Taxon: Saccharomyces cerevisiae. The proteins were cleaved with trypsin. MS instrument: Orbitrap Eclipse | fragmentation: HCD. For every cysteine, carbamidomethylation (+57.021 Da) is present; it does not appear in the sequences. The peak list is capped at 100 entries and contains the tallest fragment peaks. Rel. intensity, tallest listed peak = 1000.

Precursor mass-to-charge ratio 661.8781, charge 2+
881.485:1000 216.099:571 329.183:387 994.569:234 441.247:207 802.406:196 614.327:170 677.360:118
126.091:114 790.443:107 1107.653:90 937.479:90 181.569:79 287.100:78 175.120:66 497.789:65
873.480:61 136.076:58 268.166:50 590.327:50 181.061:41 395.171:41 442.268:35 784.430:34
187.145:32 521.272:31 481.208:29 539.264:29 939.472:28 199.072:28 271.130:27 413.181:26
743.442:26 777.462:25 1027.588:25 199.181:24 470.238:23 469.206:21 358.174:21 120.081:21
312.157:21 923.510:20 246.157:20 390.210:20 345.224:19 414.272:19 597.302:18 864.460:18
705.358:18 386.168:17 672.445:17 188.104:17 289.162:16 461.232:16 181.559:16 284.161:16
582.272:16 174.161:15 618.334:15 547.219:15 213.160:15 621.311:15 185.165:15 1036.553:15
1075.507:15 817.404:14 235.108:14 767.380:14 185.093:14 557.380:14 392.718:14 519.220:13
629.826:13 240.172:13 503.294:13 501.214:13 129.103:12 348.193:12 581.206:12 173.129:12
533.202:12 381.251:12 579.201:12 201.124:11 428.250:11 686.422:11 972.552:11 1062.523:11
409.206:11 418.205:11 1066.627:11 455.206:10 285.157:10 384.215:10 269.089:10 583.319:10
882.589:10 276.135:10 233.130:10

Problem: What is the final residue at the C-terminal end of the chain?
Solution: That is arginine (R).

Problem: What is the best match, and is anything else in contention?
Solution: SQILPK(+42.01)PVNER
Estimated confidence: 0.99
Next best: none

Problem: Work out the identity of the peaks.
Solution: Imm-K(ac)-NH3 at 126.091, y1 at 175.120, a2 at 188.104, b2-NH3 at 199.072, b2 at 216.099, PK(+42.01)-CO internal at 240.172, PK(+42.01) internal at 268.166, b3-NH3 at 312.157, b3 at 329.183, LPK(+42.01) internal at 381.251, y6 2+ at 392.718, a4 at 414.272, y3 at 418.205, y7 2+ at 441.247, b4 at 442.268, y8 2+ at 497.789, y5-NH3 at 597.302, y5 at 614.327, y6 at 784.430, y7-NH3 at 864.460, y7 at 881.485, y8 at 994.569, y9 at 1107.653

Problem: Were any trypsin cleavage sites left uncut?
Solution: Missed sites: 0.

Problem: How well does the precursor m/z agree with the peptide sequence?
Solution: The m/z should be 661.8750 in theory, so the error is +4.7 ppm.

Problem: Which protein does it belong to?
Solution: Protein FMP42 (FMP42, Q04991), residues 485 to 495.